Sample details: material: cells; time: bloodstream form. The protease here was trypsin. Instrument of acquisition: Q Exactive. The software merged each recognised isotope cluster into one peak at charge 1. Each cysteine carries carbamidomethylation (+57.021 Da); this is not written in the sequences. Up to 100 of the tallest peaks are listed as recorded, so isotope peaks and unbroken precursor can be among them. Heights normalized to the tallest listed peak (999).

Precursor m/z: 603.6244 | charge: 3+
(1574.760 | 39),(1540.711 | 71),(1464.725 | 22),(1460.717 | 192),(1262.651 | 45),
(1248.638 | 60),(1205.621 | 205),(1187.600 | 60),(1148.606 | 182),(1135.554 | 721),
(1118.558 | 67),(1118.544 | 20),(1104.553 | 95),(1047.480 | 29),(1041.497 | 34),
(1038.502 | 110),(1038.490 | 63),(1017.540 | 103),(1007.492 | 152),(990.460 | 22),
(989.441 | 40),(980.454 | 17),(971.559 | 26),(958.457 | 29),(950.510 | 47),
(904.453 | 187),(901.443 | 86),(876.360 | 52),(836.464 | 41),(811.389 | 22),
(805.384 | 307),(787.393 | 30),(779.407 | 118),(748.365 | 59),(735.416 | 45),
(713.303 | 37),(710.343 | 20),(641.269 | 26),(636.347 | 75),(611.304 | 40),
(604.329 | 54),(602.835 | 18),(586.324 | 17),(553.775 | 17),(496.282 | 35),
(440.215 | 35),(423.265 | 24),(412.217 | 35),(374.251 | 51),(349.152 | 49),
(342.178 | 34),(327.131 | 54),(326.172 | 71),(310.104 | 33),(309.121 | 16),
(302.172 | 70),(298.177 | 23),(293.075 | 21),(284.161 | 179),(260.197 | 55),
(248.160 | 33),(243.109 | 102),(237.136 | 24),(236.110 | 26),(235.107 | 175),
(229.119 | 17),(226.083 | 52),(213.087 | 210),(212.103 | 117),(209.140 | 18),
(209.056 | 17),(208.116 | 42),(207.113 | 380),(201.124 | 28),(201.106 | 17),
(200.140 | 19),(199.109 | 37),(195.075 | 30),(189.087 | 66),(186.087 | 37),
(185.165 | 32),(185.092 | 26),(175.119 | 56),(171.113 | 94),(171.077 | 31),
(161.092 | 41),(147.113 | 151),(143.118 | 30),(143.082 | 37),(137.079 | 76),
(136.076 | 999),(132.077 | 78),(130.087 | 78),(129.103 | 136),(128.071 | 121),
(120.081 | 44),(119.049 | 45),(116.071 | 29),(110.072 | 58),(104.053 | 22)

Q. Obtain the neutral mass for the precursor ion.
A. Mass (neutral) 1807.851 Da, computed as (m/z − 1.00728) × 3.

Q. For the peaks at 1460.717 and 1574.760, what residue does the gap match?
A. The separation is 114.043, consistent with asparagine (N) at residue mass 114.043.

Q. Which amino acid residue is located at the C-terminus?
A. K, lysine.

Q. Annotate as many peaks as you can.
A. imm H = 110.072, y1-H2O+ = 129.103, y1-NH3+ = 130.087, imm Y = 136.076, imm Y isotope = 137.079, y1+ = 147.113, internal PD-CO = 185.092, internal AN = 186.087, internal DI-CO = 201.124, a2+ = 207.113, a2+ isotope = 208.116, internal NP = 212.103, internal PD = 213.087, internal DI = 229.119, b2+ = 235.107, b2+ isotope = 236.110, y2+ = 260.197, internal PDI = 326.172, internal NPD = 327.131, b3+ = 349.152, y3+ = 423.265, internal YYL = 440.215, y4+ = 586.324, internal PHNNSY = 713.303, y6+ = 787.393, y7+ = 901.443, y8+ = 1038.502, y9+ = 1135.554, y10+ = 1248.638, y12+ = 1460.717, y13+ = 1574.760

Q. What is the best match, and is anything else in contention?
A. YANPDIPHNNSYYLK (0.99)